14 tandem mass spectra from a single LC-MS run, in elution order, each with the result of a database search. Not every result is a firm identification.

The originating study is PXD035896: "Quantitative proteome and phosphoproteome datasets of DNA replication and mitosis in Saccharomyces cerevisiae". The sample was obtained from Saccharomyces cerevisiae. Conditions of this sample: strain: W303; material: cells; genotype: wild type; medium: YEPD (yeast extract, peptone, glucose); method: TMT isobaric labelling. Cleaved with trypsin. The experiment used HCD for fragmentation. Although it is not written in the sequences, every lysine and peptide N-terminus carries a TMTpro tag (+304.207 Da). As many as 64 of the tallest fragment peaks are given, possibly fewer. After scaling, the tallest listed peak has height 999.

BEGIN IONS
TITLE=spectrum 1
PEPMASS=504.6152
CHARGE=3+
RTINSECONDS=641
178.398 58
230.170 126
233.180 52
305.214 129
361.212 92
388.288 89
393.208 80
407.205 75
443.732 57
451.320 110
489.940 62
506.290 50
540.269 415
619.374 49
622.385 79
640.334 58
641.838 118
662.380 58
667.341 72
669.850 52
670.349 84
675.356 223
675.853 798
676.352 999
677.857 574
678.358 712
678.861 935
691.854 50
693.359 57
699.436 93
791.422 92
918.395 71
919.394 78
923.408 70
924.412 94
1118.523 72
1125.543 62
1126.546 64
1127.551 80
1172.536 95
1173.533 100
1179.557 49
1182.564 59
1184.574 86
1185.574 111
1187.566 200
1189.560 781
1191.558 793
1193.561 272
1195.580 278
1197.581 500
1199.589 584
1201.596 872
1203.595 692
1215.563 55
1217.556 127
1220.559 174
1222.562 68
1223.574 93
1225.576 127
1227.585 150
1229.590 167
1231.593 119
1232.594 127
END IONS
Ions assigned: nothing assigned
Match: unknown

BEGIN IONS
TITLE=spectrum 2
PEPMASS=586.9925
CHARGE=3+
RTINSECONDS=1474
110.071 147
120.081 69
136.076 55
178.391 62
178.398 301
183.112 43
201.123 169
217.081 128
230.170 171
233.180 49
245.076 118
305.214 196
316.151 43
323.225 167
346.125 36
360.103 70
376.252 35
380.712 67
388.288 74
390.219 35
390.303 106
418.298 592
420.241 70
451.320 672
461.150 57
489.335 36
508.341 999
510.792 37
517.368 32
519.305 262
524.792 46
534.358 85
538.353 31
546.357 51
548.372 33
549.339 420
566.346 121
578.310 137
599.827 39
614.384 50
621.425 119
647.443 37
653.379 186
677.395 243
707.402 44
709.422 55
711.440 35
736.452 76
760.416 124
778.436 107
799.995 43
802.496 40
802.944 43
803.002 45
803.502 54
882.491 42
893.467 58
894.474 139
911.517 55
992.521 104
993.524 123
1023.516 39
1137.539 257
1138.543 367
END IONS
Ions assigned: int(TD) 217.081; int(DE) 245.076; tag ion 305.214; int(TDE) 346.125; int(DED) 360.103; a1 390.303; b1 418.298; y1 451.320; int(TDED) 461.150; y2 508.341; b2 549.339; y3 621.425; b3 677.395; y4 736.452; b5 893.467; b5 iso1 894.474; b7 1137.539; b7 iso1 1138.543
Match: IMQTDEDIGK as its M+1 isotope, probability 99%
Mods: only the fixed ones
Molecular formula: C63[13C]14H130N14[15N]4O25S
Share of listed intensity explained: 56%
Bond coverage: 8 of 9

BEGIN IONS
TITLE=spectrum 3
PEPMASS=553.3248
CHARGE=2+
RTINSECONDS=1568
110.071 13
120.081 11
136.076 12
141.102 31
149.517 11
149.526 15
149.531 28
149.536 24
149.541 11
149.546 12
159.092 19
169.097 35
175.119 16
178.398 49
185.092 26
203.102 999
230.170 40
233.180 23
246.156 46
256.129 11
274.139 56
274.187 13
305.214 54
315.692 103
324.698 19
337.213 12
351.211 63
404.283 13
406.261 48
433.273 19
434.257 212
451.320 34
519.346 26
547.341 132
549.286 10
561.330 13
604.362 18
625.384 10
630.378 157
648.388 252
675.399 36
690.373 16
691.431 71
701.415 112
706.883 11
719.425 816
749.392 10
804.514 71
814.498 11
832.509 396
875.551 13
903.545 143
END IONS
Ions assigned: int(AP-CO) 141.102; int(AP) 169.097; y2-H2O 185.092; y2 203.102; y3-H2O 256.129; y3 274.139; tag ion 305.214; a1 406.261; b1 434.257; a2 519.346; b2 547.341; b3-H2O 630.378; b3 648.388; a4 691.431; b4-H2O 701.415; b4 719.425; a5 804.514; b5-H2O 814.498; b5 832.509; a6 875.551; b6 903.545
Match: EITALAPS, probability 99%
Mods: only the fixed ones
Molecular formula: C43[13C]7H85N9[15N]2O16
Precursor error: -0.1 ppm
Share of listed intensity explained: 83%
Bond coverage: 6 of 7

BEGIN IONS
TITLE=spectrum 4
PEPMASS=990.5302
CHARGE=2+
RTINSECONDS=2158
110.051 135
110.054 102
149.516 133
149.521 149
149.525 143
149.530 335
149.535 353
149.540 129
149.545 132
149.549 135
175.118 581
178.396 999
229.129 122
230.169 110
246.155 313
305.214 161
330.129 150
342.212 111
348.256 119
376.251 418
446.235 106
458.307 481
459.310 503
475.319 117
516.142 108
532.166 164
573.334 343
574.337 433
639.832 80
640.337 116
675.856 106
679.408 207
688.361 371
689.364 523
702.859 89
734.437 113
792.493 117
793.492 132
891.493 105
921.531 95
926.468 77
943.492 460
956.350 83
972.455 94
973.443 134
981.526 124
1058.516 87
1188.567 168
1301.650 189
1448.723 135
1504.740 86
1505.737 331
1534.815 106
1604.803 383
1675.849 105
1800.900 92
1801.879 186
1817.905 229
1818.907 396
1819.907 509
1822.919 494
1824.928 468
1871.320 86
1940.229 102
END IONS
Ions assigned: y1 175.118; y2-NH3 229.129; y2 246.155; tag ion 305.214; a1 348.256; b1 376.251; y4 446.235; b2 475.319; b4 679.408; b5 792.493; b5 iso1 793.492; b6 921.531; y9-NH3 926.468; y9 943.492; y10 1058.516; y14 1504.740; y14 iso1 1505.737
Match: AVGFIEDNQAAIAEAR as its M+1 isotope, probability 99%
Mods: only the fixed ones
Molecular formula: C80[13C]7H140N22[15N]2O28
Share of listed intensity explained: 25%
Bond coverage: 9 of 15

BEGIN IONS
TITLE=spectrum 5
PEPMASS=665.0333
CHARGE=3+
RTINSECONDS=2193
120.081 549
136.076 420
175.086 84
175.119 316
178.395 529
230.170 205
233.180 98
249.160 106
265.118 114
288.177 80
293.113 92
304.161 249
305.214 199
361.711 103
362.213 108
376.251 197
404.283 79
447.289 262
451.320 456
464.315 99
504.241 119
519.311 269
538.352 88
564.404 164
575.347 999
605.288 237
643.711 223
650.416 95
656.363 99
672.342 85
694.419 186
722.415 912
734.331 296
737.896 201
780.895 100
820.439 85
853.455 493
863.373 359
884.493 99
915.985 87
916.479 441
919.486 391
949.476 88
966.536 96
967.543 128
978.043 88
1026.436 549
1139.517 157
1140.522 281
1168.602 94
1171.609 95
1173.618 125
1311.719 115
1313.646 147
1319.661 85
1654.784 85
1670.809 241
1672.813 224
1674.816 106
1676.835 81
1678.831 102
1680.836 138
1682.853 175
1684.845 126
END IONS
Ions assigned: imm(Y) 136.076; tag ion 305.214; b1 404.283; y1 451.320; b2 519.311; y3 650.416; y9++ 656.363; y10++ 737.896; y9 1311.719
Match: VDYPISLNDAQK plus a sodium ion in place of a proton (+21.982 Da), site not determined, probability 40%

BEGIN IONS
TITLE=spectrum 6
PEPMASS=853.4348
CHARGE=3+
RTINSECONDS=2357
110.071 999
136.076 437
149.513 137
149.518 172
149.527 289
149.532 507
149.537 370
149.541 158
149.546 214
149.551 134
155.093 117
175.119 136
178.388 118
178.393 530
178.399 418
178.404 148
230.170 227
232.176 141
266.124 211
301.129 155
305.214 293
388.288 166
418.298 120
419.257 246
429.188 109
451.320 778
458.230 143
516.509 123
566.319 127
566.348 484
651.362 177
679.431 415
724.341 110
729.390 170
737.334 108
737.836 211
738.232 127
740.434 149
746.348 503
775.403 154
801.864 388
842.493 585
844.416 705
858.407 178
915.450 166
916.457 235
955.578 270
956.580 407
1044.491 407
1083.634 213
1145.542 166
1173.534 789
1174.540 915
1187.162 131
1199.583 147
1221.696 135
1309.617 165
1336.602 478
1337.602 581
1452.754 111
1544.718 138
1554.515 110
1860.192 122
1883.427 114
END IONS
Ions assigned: imm(H) 110.071; imm(Y) 136.076; int(HQ) 266.124; int(YH) 301.129; tag ion 305.214; b1 419.257; int(YHQ) 429.188; y1 451.320; y2 566.348; y3 679.431; b3 729.390; b9++ 737.334; b9++ iso1 737.836; y4 842.493; b4 844.416; b5 915.450; b5 iso1 916.457; y5 955.578; y5 iso1 956.580; b6 1044.491; y6 1083.634; a7 1145.542; b7 1173.534; b7 iso1 1174.540; b8 1336.602; b8 iso1 1337.602
Match: NFYDAEEYHQLYLDK as its M+2 isotope, probability 95%
Mods: only the fixed ones
Molecular formula: C106[13C]14H172N22[15N]4O35
Share of listed intensity explained: 59%
Bond coverage: 13 of 14

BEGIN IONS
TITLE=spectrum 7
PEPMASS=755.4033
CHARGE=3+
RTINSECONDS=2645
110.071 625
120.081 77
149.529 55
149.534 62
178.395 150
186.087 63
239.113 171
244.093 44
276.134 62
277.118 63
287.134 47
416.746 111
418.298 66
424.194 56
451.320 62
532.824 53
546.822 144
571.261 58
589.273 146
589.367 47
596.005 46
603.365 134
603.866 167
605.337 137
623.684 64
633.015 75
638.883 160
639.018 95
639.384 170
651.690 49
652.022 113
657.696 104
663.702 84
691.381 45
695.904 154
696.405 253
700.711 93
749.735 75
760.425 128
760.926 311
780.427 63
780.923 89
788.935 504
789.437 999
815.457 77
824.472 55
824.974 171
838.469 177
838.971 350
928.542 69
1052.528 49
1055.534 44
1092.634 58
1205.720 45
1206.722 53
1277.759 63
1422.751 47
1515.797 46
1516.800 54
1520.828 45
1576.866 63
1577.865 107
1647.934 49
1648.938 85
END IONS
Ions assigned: imm(H) 110.071; imm(F) 120.081; y2-H2O 276.134; y2-NH3 277.118; int(TGQ) 287.134; b4++ 416.746; b1 418.298; int(HTGQ) 424.194; b6++ 546.822; y5-H2O 571.261; y5 589.273; b7++ 603.365; b7++ iso1 603.866; b8++ 638.883; b8++ iso1 639.384; b9++ 695.904; b9++ iso1 696.405; precursor-NH3+++ 749.735; b10++ 760.425; b11-NH3++ 780.427; b11-NH3++ iso1 780.923; b11++ 788.935; b4-NH3 815.457; b12++ 838.469; b12++ iso1 838.971; b5-NH3 928.542; b6 1092.634; b7 1205.720; b7 iso1 1206.722; b11 1576.866; b11 iso1 1577.865
Match: LREEIFIANEGVHTGQF, probability 99%
Mods: only the fixed ones
Molecular formula: C96[13C]7H159N25[15N]2O30
Precursor error: -1.8 ppm
Share of listed intensity explained: 55%
Bond coverage: 9 of 16

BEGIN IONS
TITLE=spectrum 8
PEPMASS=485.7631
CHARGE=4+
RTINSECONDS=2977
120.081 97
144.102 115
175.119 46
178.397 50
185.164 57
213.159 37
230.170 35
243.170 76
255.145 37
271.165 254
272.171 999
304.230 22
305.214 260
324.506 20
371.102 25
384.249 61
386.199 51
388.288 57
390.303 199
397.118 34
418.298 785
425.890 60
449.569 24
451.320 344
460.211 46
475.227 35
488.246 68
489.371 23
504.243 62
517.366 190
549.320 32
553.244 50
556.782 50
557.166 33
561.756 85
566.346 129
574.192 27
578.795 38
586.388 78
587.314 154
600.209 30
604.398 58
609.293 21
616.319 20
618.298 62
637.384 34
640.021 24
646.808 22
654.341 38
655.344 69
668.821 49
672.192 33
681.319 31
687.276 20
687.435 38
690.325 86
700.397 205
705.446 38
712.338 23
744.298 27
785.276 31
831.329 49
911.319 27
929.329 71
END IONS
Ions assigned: imm(F) 120.081; tag ion 305.214; a1 390.303; b1 418.298; y1 451.320; a2 489.371; b2 517.366; y2-NH3 549.320; y7-NH3++ 553.244; y7++ 561.756; y2 566.346; b3-H2O 586.388; b3 604.398; y8-H2O++ 609.293; y8++ 618.298; y3 637.384; y9++ 668.821; b4-H2O 687.435; b4 705.446; y10++ 712.338
Match: LVSTIDANFADK + a calcium ion in place of two protons (+37.947 Da) (site open), probability 90%

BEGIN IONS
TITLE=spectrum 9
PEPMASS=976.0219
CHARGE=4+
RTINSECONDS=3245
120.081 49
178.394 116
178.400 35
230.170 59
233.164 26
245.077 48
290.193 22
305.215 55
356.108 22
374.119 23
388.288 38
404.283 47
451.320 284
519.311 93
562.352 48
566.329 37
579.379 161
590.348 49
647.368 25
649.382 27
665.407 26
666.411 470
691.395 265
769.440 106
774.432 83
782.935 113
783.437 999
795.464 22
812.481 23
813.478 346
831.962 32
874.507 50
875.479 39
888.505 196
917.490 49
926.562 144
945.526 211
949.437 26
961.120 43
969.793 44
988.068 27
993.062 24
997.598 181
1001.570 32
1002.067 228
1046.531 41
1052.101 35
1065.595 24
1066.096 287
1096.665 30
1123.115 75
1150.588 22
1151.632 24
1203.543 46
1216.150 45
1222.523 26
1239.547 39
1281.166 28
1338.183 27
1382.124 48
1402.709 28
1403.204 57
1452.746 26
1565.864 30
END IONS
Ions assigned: imm(F) 120.081; int(ED) 245.077; y2++ 290.193; tag ion 305.215; int(EED-H2O) 356.108; int(EED) 374.119; b1 404.283; y1 451.320; b2 519.311; a3 562.352; int(PINLQ) 566.329; y2 579.379; b3 590.348; y3-NH3 649.382; y3 666.411; b4 691.395; b9-H2O++ 774.432; b9++ 783.437; y4-H2O 795.464; y4 813.478; b10++ 831.962; int(PEESK) 875.479; b11++ 888.505; b6 917.490; y5 926.562; b12++ 945.526; b13-H2O++ 993.062; y6 997.598; b13++ 1002.067; b7 1046.531; b14++ 1066.096; y7 1096.665; b15++ 1123.115; b16++ 1151.632; b17++ 1216.150; b19++ 1338.183; b20++ 1402.709; b20++ iso1 1403.204; y10-NH3 1452.746; b9 1565.864
Match: VDATPEESKPINLQNGEEDEVALFSQK as its M+1 isotope, probability 99%
Mods: only the fixed ones
Molecular formula: C152[13C]21H278N36[15N]6O58
Share of listed intensity explained: 82%
Bond coverage: 23 of 26

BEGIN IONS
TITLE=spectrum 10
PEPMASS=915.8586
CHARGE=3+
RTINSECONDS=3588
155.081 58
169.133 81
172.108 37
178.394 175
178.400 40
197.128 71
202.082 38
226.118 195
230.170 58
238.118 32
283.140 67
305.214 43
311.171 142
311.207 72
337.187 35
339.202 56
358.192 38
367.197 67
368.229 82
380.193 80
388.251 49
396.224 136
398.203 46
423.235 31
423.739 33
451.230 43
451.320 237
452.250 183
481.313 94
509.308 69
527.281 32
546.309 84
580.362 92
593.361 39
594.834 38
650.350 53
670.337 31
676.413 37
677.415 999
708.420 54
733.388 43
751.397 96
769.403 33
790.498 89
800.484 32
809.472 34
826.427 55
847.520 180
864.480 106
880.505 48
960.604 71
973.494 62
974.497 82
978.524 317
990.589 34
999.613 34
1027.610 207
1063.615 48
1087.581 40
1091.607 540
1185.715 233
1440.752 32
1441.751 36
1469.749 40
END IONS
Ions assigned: int(PG) 155.081; int(PV-CO) 169.133; int(PV) 197.128; int(NS) 202.082; int(APG) 226.118; tag ion 305.214; int(PVN) 311.171; int(PGAL) 339.202; int(PGALG) 396.224; int(PVNS) 398.203; y1 451.320; b1 452.250; int(PGALGL) 509.308; int(PTTIN) 527.281; y2 580.362; y9++ 593.361; b3 650.350; y3 677.415; b4-H2O 733.388; b4 751.397; y4 790.498; b5-CH4SO 800.484; y5 847.520; b5 864.480; y6 960.604; b6 978.524; b7-CH4SO 1027.610; a7 1063.615; b7 1091.607; y9 1185.715
Match: M[Oxidation]PTTINIPVNSAPGALGLPEK as its M+1 isotope, probability 98%
Mods: oxidation on M1
Molecular formula: C110[13C]14H208N26[15N]4O36S
Share of listed intensity explained: 72%
Bond coverage: 13 of 20

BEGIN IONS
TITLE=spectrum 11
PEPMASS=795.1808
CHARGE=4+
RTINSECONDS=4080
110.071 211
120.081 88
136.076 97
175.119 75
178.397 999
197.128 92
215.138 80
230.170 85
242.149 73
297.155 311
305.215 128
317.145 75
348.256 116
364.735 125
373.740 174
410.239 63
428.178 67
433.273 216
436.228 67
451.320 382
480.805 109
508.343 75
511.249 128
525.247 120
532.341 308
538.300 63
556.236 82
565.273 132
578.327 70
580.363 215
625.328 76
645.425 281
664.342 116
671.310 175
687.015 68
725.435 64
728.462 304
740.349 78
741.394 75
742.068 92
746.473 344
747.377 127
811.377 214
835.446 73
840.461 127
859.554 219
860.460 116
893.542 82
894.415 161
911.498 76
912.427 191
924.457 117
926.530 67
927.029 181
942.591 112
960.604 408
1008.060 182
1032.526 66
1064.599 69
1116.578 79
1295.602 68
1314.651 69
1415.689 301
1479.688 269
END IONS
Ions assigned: imm(F) 120.081; y1 175.119; int(PAQ) 297.155; tag ion 305.215; int(PAQI) 410.239; int(PSDQ) 428.178; b1 433.273; y3 436.228; b2 532.341; int(PAQIQ) 538.300; int(PSDQQ) 556.236; y4 565.273; int(PAQIQS) 625.328; b3 645.425; y5 664.342; b4-H2O 728.462; y12++ 740.349; b4 746.473; y6-CH4SO 747.377; y6 811.377; b5 859.554; y7-CH4SO 860.460; y7 924.457; b6-H2O 942.591; b6 960.604; y9-CH4SO 1116.578; y10 1295.602; y12-CH4SO 1415.689; y12 1479.688
Match: QVLTLTPAQIQSLPSDQQLM[Oxidation]VENFR as its M+1 isotope, probability 99%
Mods: oxidation on M20
Molecular formula: C133[13C]7H231N35[15N]2O44S
Share of listed intensity explained: 49%
Bond coverage: 14 of 24

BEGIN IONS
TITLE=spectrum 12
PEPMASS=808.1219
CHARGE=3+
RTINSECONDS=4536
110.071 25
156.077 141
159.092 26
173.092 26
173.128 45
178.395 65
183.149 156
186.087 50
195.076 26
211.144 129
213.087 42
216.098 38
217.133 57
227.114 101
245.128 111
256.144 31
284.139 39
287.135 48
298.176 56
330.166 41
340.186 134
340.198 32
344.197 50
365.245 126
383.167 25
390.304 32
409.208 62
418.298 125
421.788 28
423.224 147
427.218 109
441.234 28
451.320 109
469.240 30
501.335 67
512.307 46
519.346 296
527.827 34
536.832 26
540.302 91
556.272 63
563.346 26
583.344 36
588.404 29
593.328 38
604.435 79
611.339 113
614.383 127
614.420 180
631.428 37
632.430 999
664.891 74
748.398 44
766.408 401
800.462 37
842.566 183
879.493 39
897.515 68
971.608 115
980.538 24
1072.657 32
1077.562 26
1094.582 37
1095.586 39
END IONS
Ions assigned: imm(H) 110.071; y1 156.077; int(TA) 173.092; int(IP-CO) 183.149; int(AN) 186.087; int(IP) 211.144; int(NT) 216.098; y2 227.114; int(TAN) 287.135; int(PLS) 298.176; int(LSE) 330.166; int(PIE) 340.186; y3 340.198; a1 390.304; b1 418.298; int(PLSE) 427.218; int(PIET) 441.234; y4 469.240; b2-H2O 501.335; b2 519.346; int(PLSEL) 540.302; y5 556.272; a3 604.435; int(PLSELA) 611.339; b3-H2O 614.420; b3 632.430; y7-H2O 748.398; y7 766.408; b5 842.566; y8 879.493; b6 971.608; y9 980.538; b7 1072.657; y10-NH3 1077.562; y10 1094.582; y10 iso1 1095.586
Match: ITIPIETANANTIPLSELAH, probability 99%
Mods: only the fixed ones
Molecular formula: C102[13C]7H181N25[15N]2O34
Precursor error: -0.0 ppm
Share of listed intensity explained: 72%
Bond coverage: 15 of 19

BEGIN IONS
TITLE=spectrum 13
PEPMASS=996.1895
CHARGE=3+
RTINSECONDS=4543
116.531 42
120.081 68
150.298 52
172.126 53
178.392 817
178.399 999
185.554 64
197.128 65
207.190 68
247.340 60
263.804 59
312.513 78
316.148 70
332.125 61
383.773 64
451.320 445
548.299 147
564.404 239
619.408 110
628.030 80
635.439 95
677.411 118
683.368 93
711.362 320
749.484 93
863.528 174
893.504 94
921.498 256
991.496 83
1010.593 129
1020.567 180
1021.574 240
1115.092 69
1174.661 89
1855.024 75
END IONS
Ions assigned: imm(F) 120.081; y1 451.320; b2 548.299; y2 564.404; y3 635.439; a3 683.368; b3 711.362; y4 749.484; y5 863.528; a5 893.504; b5 921.498; y6 1010.593; b6 1020.567; b6 iso1 1021.574
Match: ENYPIVGSASN[Deamidated]FDLYFNNAIK as its M+1 isotope, probability 85%
Mods: deamidation on N11
Molecular formula: C125[13C]14H207N27[15N]4O41
Share of listed intensity explained: 45%
Bond coverage: 10 of 20

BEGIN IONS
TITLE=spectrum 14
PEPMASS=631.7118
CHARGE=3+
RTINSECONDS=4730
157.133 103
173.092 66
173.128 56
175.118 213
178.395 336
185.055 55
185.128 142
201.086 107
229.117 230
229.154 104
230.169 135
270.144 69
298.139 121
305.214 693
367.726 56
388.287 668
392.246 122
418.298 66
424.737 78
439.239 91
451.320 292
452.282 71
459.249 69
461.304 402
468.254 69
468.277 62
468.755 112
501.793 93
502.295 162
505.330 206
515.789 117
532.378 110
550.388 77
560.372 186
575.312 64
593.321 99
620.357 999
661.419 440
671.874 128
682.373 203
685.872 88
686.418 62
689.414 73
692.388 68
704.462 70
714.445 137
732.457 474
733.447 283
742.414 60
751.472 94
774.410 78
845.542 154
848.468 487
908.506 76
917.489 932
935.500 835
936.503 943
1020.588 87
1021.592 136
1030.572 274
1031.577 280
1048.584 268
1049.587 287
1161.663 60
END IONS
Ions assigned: int(IA-CO) 157.133; int(IA) 185.128; int(LD) 229.117; tag ion 305.214; b1 392.246; y1 451.320; b2 505.330; y2-H2O 532.378; y2 550.388; b3 620.357; y3 661.419; y4-H2O 714.445; y4 732.457; b4 733.447; y5 845.542; b5 848.468; b6-H2O 917.489; b6 935.500; b6 iso1 936.503; a7 1020.588; b7-H2O 1030.572; b7-H2O iso1 1031.577; b7 1048.584; b7 iso1 1049.587; b8 1161.663
Match: SLDLDSIIAE[Dehydrated]VK, probability 90%
Mods: dehydration on E10
Molecular formula: C73[13C]14H147N15[15N]4O26
Precursor error: +1.1 ppm
Share of listed intensity explained: 65%
Bond coverage: 11 of 11